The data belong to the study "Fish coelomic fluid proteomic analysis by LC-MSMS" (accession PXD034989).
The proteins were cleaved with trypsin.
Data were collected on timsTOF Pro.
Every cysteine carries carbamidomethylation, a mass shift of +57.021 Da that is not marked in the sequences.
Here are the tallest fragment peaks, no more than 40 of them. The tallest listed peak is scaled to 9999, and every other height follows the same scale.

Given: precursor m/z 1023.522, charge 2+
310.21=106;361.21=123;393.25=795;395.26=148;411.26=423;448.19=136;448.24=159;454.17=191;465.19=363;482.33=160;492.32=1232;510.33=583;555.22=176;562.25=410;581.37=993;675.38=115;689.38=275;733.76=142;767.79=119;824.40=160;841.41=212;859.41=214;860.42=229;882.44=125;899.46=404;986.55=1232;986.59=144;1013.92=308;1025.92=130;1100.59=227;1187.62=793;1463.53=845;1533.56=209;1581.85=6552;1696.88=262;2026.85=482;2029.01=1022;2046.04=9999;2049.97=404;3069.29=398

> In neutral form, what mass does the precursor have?
2045.029 Da, from (m/z − 1.00728) × 2.

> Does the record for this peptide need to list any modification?
No, none to report.

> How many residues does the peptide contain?
The peptide is 19 residues long.

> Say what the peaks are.
2046.04 -> precursor, 1581.85 -> y15, 986.55 -> y9, 1187.62 -> y11, 562.25 -> b5, 899.46 -> y17++, 465.19 -> b4, 689.38 -> y6, 1696.88 -> y16, 860.42 -> b8 isotope, 1100.59 -> y10, 859.41 -> b8, 841.41 -> b8-H2O, 448.24 -> y4, 361.21 -> y3

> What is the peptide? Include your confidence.
FTTDPPSLSNPSIQISDVK
How sure: 99%

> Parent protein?
Poliovirus receptor isoform X1 (LOC106579633, A0ABM3DH12, Salmo salar), residues 102 to 120; number of other genes with the same peptide: 1.

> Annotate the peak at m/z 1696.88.
The ion observed at m/z 1696.88 is y16. It represents the last 16 residues (DPPSLSNPSIQISDVK), charge 1+.

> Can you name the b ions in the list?
b4, b5 and b8.

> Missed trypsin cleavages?
None present.